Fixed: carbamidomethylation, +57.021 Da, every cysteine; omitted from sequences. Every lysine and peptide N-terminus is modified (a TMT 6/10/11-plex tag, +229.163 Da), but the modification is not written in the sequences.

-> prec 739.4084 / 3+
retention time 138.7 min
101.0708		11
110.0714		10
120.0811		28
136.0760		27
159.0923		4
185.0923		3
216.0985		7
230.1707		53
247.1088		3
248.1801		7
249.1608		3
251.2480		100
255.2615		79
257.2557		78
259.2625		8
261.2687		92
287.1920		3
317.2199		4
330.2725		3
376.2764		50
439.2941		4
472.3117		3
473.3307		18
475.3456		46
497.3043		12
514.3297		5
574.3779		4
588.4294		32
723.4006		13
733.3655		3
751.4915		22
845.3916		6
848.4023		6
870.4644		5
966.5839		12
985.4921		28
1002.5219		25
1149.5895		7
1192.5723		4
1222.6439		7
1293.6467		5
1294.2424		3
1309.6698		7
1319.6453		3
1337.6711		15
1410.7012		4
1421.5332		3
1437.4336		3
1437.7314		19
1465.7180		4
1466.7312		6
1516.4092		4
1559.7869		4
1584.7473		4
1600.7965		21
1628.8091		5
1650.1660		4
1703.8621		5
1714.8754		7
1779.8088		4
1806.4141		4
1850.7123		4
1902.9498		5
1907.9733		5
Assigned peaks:
m/z 376.2764: y1
m/z 475.3456: y2
m/z 588.4294: y3
m/z 751.4915: y4
m/z 966.5839: y6
m/z 287.1920: b1
m/z 514.3297: b3
m/z 1002.5219: b7
m/z 1149.5895: b8
m/z 1337.6711: b10
m/z 1465.7180: b11
m/z 733.3655: b11^2+
m/z 497.3043: b3-NH3
m/z 723.4006: b5-NH3
m/z 870.4644: b6-NH3
m/z 985.4921: b7-NH3
m/z 1309.6698: a10
m/z 1437.7314: a11
m/z 101.0708: imm(Q)
m/z 120.0811: imm(F)
m/z 136.0760: imm(Y)
m/z 230.1707: tag ion
m/z 1466.7312: b11 isotope
Call: GARPEFDFTSQYIVK
Reliability: 99%
Lower-ranked matches: n/a
Modifications: only the fixed ones | Elemental formula: C97[13C]8H160N22[15N]2O28 | Source protein: Protein fantom (MGAL_10B072550, A0A8B6C3X4) | Protein positions: 643-657 | Measured neutral mass: 2215.203 Da | Residues whose order the peaks leave open: A2-R3, P4-D7

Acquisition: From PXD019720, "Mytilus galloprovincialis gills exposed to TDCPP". This sample is of Mytilus galloprovincialis origin. Sample details: run type: fraction series; material: gills; mixed conditions: control, solvent control (acetone) and TDCPP 10 µg/L at 7 and 28 days; extract: high pH reversed-phase peptide fraction; fraction: fraction 6. Digestion was done with trypsin. Data were collected on LTQ Orbitrap Elite.